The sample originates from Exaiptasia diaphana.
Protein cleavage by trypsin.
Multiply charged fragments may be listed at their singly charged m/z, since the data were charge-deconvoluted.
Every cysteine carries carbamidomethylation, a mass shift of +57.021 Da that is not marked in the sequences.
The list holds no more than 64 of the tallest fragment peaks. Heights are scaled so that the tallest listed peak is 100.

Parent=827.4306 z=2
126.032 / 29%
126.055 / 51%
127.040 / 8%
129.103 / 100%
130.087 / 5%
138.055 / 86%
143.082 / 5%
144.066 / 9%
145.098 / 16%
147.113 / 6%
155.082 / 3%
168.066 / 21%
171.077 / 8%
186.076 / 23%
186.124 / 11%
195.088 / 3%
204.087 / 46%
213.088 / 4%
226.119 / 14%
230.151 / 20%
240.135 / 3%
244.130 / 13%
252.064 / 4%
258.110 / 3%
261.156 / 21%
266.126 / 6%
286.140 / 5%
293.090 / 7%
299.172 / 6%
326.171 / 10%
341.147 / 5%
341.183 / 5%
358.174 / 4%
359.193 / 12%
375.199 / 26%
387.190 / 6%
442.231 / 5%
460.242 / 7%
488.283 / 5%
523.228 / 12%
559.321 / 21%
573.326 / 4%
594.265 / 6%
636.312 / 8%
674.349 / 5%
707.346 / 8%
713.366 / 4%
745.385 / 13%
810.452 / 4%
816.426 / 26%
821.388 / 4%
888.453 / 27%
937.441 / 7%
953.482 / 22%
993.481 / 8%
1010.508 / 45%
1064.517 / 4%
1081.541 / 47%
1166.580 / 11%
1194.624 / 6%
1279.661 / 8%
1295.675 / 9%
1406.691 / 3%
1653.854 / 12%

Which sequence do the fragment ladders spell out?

A precursor at m/z 827.4306 with charge 2+ means a neutral mass of 1652.847 Da.

y series, read from the C-terminus, starting from water plus a proton (19.018):
y1 147.113: +128.095 = K
y2 261.156: +114.043 = N
y3 375.199: +114.043 = N
y4 488.283: +113.084 = L/I
y5 559.321: +71.038 = A
y6 674.349: +115.028 = D
y7 745.385: +71.036 = A
y8 816.426: +71.041 = A
y9 953.482: +137.056 = H
y10 1010.508: +57.026 = G
y11 1081.541: +71.033 = A
y12 1194.624: +113.083 = L/I
y13 1295.675: +101.051 = T
Remainder from the last y ion to MH+: 358.18 = unidentified residues

The b ladder begins at 1.007 (a proton) and is read from the N-terminus:
b2 230.151: +229.144 = perhaps K + T (order unknown)
b3 359.193: +129.042 = E
b4 460.242: +101.049 = T
b5 573.326: +113.084 = L/I
b 1166.580: +593.254 = unidentified residues
b 1279.661: +113.081 = L/I
The whole peptide (MH+ - H2O) lies 356.18 above the last b ion, matching unidentified residues

So far the sequence reads (229.144 Da)ETLAGHAADALNNK, with masses in place of the unread parts. Read L as L or I.

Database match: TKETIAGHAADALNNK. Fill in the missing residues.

229.144 Da is TK, whose residues add up to 229.143.
Peptide mass: 1652.848 Da (calculated).

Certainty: confident
Identified fragments: 147.113 y1 | 261.156 y2 | 375.199 y3 | 488.283 y4 | 559.321 y5 | 674.349 y6 | 745.385 y7 | 816.426 y8 | 953.482 y9 | 1010.508 y10 | 1081.541 y11 | 1194.624 y12 | 1295.675 y13 | 230.151 b2 | 359.193 b3 | 460.242 b4 | 573.326 b5 | 1166.580 b12 | 1279.661 b13 | 129.103 y1-18 | 130.087 y1-17 | 244.130 y2-17 | 358.174 y3-17 | 993.481 y10-17 | 1064.517 y11-17 | 341.183 b3-18 | 442.231 b4-18 | 1653.854 prec | 258.110 internal AAD | 266.126 internal AGH | 299.172 internal ALN